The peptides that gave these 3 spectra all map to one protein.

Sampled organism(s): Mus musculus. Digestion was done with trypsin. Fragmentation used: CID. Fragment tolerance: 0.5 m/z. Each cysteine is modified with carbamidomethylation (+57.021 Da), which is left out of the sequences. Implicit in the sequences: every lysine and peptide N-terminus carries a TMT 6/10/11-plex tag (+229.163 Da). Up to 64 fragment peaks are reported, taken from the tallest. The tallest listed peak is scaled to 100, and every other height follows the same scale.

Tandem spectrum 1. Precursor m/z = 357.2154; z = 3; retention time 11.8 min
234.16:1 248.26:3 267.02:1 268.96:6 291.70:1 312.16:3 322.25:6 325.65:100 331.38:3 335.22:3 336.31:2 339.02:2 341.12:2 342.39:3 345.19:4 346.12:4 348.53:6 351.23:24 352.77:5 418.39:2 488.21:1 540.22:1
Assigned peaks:
| m/z | ion |
|---|---|
| 248.26 | b2^2 +QH |
| 335.22 | b4^2 +SS |
| 351.23 | p-H2O^3 |
Candidates, best first:
1. QHSSILR [0.90]

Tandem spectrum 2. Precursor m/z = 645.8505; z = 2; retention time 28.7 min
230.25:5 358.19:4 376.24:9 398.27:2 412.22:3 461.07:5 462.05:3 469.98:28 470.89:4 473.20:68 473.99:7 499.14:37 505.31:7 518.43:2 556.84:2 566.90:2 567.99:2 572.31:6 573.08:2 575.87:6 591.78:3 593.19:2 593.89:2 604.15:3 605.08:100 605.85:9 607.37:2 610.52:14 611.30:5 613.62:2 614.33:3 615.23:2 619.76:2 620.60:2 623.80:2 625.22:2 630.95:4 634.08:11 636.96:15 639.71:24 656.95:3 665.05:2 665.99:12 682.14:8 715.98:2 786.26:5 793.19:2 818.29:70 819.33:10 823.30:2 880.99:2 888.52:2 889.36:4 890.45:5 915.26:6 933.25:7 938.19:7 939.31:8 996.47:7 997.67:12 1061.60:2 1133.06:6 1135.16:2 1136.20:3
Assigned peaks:
| m/z | ion |
|---|---|
| 376.24 | y1 +K |
| 505.31 | y2 +E |
| 634.08 | y3 +E |
| 818.29 | y5 +PS |
| 933.25 | y6 +D |
| 473.20 | b2 +QD |
| 786.26 | b5 +PSE |
| 636.96 | p-H2O^2 |
| 819.33 | y5+i |
Candidates, best first:
1. QDPSEEK [0.90]

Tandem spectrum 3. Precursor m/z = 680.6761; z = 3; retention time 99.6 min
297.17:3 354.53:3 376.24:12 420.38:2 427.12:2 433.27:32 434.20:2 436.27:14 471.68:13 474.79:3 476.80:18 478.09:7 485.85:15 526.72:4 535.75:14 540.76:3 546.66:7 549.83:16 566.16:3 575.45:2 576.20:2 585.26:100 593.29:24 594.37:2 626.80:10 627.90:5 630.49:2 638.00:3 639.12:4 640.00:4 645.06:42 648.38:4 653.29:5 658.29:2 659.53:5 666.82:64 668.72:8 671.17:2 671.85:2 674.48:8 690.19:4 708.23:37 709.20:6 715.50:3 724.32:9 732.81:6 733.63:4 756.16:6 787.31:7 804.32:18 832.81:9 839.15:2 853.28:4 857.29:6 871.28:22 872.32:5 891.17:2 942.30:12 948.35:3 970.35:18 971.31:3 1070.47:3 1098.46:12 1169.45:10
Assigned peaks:
| m/z | ion |
|---|---|
| 376.24 | y1 +K |
| 433.27 | y2 +G |
| 593.29 | y3 +C |
| 708.23 | y4 +D |
| 354.53 | y4^2 |
| 871.28 | y5 +Y |
| 436.27 | y5^2 |
| 942.30 | y6 +A |
| 471.68 | y6^2 |
| 1070.47 | y7 +Q |
| 535.75 | y7^2 |
| 857.29 | b5 |
| 970.35 | b6 +I |
| 485.85 | b6^2 |
| 1098.46 | b7 +Q |
| 549.83 | b7^2 |
| 1169.45 | b8 +A |
| 585.26 | b8^2 |
| 666.82 | b9^2 +Y |
| 724.32 | b10^2 +D |
| 804.32 | b11^2 +C |
| 832.81 | b12^2 +G |
| 690.19 | y4-H2O |
| 853.28 | y5-H2O |
| 476.80 | b6-H2O^2 |
| 434.20 | y2+i |
| 594.37 | y3+i |
| 709.20 | y4+i |
| 872.32 | y5+i |
| 971.31 | b6+i |
Candidates, best first:
1. DYTFTIQAYDCGK [0.99]

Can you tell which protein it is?
Calsyntenin-1 (Clstn1, Q9EPL2).

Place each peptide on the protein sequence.
DYTFTIQAYDCGK (123-135), QHSSILR (178-184), QDPSEEK (433-439).

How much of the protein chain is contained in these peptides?
Coverage: 27 of 979 residues, 3%.